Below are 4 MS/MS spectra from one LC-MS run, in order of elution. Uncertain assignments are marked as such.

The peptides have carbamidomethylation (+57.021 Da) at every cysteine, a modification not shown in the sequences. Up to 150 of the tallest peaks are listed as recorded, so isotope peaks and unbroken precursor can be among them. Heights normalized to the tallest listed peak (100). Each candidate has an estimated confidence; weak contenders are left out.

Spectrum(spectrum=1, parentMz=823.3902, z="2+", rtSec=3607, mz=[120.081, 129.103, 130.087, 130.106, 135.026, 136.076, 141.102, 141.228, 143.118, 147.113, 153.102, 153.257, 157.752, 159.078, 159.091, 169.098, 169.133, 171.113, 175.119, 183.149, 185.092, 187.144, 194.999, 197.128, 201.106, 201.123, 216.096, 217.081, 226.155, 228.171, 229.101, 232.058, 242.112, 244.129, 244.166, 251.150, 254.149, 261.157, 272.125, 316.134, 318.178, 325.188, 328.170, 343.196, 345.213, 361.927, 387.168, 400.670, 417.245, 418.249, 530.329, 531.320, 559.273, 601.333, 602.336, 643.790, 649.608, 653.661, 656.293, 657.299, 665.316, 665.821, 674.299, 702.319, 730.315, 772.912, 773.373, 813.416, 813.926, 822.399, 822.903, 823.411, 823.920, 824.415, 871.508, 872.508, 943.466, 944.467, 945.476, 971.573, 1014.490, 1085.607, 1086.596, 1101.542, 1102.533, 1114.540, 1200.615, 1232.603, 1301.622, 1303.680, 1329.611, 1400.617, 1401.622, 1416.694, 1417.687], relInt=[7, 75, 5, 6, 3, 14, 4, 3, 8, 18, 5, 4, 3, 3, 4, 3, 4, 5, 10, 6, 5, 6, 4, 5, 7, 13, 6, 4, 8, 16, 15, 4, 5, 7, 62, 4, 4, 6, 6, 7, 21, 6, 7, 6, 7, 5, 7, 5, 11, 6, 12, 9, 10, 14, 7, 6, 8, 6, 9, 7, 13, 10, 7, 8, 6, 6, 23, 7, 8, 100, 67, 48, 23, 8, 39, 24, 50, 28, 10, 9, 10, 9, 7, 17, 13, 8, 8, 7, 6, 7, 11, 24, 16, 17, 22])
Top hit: EVSPMSAPNMPSIER isolated at M+1 (0.99)
Protein match: Voltage-dependent R-type calcium channel subunit alpha-1E (Cacna1e, Q61290)
Residues the ladder does not order: E1-S3, P4-M5, P8-M10, P11-S12, I13-E14
Marked peaks: y1 (175.119), a2 (201.123), y3 (417.245), y3 iso1 (418.249), y5 (601.333), y5 iso1 (602.336), y12²⁺ (665.316), y12²⁺ iso1 (665.821), b7 (702.319), y8 (943.466), y8 iso1 (944.467), y8 iso2 (945.476), y9 (1014.490), y10 (1101.542), y12 (1329.611)

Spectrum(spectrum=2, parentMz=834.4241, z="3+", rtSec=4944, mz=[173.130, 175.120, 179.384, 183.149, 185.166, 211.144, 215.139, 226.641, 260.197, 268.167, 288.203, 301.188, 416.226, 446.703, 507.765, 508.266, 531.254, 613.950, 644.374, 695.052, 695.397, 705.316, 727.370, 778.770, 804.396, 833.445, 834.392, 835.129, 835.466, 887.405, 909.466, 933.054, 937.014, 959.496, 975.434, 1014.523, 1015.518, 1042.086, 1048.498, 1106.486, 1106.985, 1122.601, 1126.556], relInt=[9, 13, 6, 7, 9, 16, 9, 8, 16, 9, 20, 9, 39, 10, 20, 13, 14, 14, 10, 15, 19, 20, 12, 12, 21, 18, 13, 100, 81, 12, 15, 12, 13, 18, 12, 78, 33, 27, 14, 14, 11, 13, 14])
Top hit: VECVGSEGASEGIVLPLVSSN[Deamidated]SGPR (0.90)
Protein match: Intercellular adhesion molecule 5 (Icam5, Q60625)
Residues the ladder does not order: V1-L15, P16-V18, S22-P24
Marked peaks: y1 (175.120), y4 (416.226), y10²⁺ (507.765), y10²⁺ iso1 (508.266), y5 (531.254), y7 (705.316), y10 (1014.523), y10 iso1 (1015.518)

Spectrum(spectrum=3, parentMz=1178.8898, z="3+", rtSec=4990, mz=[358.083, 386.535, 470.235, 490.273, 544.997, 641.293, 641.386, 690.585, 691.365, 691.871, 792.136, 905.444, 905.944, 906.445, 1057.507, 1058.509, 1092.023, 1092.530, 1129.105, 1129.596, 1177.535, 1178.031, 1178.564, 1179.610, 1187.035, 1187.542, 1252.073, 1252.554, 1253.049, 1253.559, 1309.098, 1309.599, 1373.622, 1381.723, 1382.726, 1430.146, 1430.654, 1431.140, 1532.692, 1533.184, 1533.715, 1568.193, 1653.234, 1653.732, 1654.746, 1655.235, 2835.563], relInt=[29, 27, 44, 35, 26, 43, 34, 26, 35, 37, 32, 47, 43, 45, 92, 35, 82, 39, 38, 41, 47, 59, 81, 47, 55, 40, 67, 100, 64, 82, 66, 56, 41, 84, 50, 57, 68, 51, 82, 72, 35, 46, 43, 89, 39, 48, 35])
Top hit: NIGNAGFNEIMECCLPSEDPVKPNPGSDMIAR isolated at M+2 (0.80); alternatively NIGNAGFN[Deamidated]EIMECCLPSEDPVKPNPGSDMIAR isolated at M+1 (0.10)
Deamidation and a 13C precursor both add about 1 Da.
Protein match: Arf-GAP with SH3 domain, ANK repeat and PH domain-containing protein 2 (Asap2, Q7SIG6)
Marked peaks, taking the likeliest candidate: b5 (470.235), y13²⁺ (691.365), y13²⁺ iso1 (691.871), y17²⁺ (905.444), y17²⁺ iso1 (905.944), y17²⁺ iso2 (906.445), y10 (1057.507), y10 iso1 (1058.509), y13 (1381.723), y13 iso1 (1382.726), y25²⁺ (1430.146), y25²⁺ iso1 (1430.654), y30²⁺ (1653.234), y30²⁺ iso1 (1653.732)

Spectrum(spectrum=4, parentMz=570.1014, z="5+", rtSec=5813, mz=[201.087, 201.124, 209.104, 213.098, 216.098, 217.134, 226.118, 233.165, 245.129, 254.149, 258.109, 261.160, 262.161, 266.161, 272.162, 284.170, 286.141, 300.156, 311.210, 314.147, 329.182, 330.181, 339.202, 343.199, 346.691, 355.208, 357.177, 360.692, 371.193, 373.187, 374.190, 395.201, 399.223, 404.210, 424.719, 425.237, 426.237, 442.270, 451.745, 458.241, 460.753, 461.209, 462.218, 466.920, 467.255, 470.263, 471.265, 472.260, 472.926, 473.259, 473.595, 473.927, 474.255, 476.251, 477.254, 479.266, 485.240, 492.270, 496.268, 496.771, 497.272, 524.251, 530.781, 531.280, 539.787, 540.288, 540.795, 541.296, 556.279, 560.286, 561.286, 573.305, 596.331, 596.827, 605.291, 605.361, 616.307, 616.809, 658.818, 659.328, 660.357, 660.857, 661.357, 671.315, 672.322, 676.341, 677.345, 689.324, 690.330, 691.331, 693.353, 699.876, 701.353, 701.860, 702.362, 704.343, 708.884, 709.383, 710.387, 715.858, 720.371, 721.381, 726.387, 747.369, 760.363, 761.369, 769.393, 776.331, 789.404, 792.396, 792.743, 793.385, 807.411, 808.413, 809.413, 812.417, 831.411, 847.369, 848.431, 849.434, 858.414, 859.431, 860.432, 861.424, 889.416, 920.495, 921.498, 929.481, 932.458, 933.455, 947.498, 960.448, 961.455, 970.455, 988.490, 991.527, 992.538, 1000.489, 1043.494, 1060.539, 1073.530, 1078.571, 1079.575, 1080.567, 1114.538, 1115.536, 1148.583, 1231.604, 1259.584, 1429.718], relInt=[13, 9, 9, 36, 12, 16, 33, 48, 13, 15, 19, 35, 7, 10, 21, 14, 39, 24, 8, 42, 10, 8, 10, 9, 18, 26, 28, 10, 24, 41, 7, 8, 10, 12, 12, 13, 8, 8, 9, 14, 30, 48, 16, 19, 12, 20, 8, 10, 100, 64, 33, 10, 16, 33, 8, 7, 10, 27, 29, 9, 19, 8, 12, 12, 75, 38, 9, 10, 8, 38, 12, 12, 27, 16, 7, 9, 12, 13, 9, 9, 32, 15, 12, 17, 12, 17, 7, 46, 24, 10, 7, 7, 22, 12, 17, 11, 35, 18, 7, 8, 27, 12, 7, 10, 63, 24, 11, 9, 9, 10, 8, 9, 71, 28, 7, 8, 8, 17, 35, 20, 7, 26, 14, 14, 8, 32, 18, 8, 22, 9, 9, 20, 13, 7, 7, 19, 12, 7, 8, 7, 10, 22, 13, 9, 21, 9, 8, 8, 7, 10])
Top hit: VADALAN[Ammonia-loss]AAGHLDDLPGALSALSDLHAHK (0.65)
Marked peaks: int(PGA) (226.118), int(ALS-H2O) (254.149), int(ADA) (258.109), y2-H2O (266.161), int(ALS) (272.162), y2 (284.170), b3 (286.141), int(DAL) (300.156), a4 (329.182), int(LPGA) (339.202), int(ALSA) (343.199), y3 (355.208), b4 (357.177), y6²⁺ (360.692), int(ADAL) (371.193), y7-H2O²⁺ (395.201), y7²⁺ (404.210), int(PGALS) (426.237), a5 (442.270), y8-H2O²⁺ (451.745), y8²⁺ (460.753), b5 (470.263), b5 iso1 (471.265), y14³⁺ (472.926), y14³⁺ iso1 (473.259), y14³⁺ iso2 (473.595), y14³⁺ iso3 (473.927), y4-H2O (474.255), y4 (492.270), y9²⁺ (496.268), y9²⁺ iso1 (496.771), int(PGALSA) (497.272), y10-H2O²⁺ (530.781), y10-H2O²⁺ iso1 (531.280), y10²⁺ (539.787), y10²⁺ iso1 (540.288), y11²⁺ (596.331), y5 (605.361), y13²⁺ (660.357), y13²⁺ iso1 (660.857), y13²⁺ iso2 (661.357), y14-H2O²⁺ (699.876), y14²⁺ (708.884), y14²⁺ iso1 (709.383), b15²⁺ (715.858), y6 (720.371), y6 iso1 (721.381), y23³⁺ (769.393), y7-H2O (789.404), y7 (807.411), y7 iso1 (808.413), y7 iso2 (809.413), b26³⁺ (831.411), y8 (920.495), y8 iso1 (921.498), y9 (991.527), y9 iso1 (992.538), y10-H2O (1060.539), y10 (1078.571), y10 iso1 (1079.575)

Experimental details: The biological material was derived from Mus musculus. Whole mouse brain lysed in SDC, reduced/alkylated, trypsin digested, HLB-SPE cleanup; Easy-nLC 1000 with 7 cm C18-AQ column, 12 or 120 min gradients, Q Exactive positive mode, top-15 DDA HCD. The sample: material: brain tryptic digest; dose: 100 ng peptide injected. Protein cleavage by trypsin. The measurements used Q Exactive as the mass spectrometer and HCD for fragmentation.